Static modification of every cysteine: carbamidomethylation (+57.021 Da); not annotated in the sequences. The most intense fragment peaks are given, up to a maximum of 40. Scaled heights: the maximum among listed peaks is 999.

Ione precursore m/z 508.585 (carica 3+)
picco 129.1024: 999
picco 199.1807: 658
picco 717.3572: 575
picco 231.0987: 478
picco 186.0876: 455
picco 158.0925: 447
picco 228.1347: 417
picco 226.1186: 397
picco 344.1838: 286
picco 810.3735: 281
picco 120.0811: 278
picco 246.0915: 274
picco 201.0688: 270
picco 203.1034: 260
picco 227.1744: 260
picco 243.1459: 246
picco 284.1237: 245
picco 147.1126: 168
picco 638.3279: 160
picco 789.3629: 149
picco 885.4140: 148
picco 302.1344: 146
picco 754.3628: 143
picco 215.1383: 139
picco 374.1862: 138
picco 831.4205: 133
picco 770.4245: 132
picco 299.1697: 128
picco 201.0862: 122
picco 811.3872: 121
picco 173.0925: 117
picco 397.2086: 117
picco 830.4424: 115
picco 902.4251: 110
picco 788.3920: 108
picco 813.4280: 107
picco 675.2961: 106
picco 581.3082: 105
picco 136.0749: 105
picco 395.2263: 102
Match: AETIVEAGDGWTFK, probability 0.99
Elemental formula: C69H102N16O23
Calculated monoisotopic mass: 1522.7304 Da
Intensity explained: 29%
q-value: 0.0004
Organism: Bacillus subtilis
Precursor neutral mass: 1522.733 Da
Residues the ladder does not order: A1-E2, I4-A7, G8-D9, T12-F13
Fragment ions: 129.10 y1-18, 810.37 y7, 120.08 Imm-F, 284.12 b3-18, 147.11 y1, 638.33 y5, 302.13 b3, 201.09 b2, 173.09 a2, 397.21 b4-18, 581.31 y4, 395.23 y3

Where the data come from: Species listed for the study: Escherichia coli and Bacillus subtilis subsp. subtilis 6051-HGW. Sample details: strain: ATCC 6051; material: cells; medium: Bacillus minimal medium with glucose; treatment: glucose-2-13C labeling; dose: 0% 13C2 glucose (natural abundance). Proteins were cut into peptides with trypsin. MS instrument: Q Exactive Plus | fragmentation: HCD.